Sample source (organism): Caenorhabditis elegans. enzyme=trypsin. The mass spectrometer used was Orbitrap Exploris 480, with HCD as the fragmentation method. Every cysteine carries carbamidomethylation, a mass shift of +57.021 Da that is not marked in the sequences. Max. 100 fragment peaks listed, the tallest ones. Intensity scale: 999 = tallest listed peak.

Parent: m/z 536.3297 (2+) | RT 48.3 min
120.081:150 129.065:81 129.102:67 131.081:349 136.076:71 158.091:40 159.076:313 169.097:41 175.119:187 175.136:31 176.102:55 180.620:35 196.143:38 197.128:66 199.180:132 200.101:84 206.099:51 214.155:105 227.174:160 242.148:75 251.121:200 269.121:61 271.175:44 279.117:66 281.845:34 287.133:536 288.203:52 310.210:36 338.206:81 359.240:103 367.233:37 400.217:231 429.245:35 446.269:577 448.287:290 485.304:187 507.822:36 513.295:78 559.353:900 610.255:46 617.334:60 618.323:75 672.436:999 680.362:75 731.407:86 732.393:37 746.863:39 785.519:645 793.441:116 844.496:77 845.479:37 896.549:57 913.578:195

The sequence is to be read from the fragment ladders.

Precursor m/z 536.3297, charge 2+, neutral mass 1070.645 Da.

Start at 19.018 (water plus a proton) and follow the y series from the C-terminus:
y1 175.119: +156.101 = R
y2 288.203: +113.084 = L/I
y3 359.240: +71.037 = A
y4 446.269: +87.029 = S
y5 559.353: +113.084 = L/I
y6 672.436: +113.083 = L/I
y7 785.519: +113.083 = L/I
y8 913.578: +128.059 = Q
The last y ion falls 158.07 short of MH+, which corresponds to a mass that would fit A + S, or G + T

The b series goes from the N-terminus, and its starting value is a proton (1.007):
b2 159.076: +158.069 = a mass that would fit A + S, or G + T
b3 287.133: +128.057 = Q
b4 400.217: +113.084 = L/I
b5 513.295: +113.078 = L/I

Combined: <158.069>QLLLSALR. These steps give only the mass of each gap. Leu and Ile weigh the same, so both are written L.

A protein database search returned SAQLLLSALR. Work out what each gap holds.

158.069 = SA (calculated 158.069)
Total: 1070.645 Da calculated, 1070.645 Da from the precursor.

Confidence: 99%
Assignments: a2 = 131.08; y1-17 = 158.09; b2 = 159.08; y1 = 175.12; internal-LL-28 = 199.18; internal-AQ = 200.10; internal-QL-28 = 214.16; internal-LL = 227.17; internal-QL = 242.15; b3-18 = 269.12; y2-17 = 271.18; b3 = 287.13; y2 = 288.20; y3 = 359.24; b4 = 400.22; y4-17 = 429.25; y4 = 446.27; y8-18^2 = 448.29; a5 = 485.30; b5 = 513.30; y5 = 559.35; y6 = 672.44; y7 = 785.52; y8-17 = 896.55; y8 = 913.58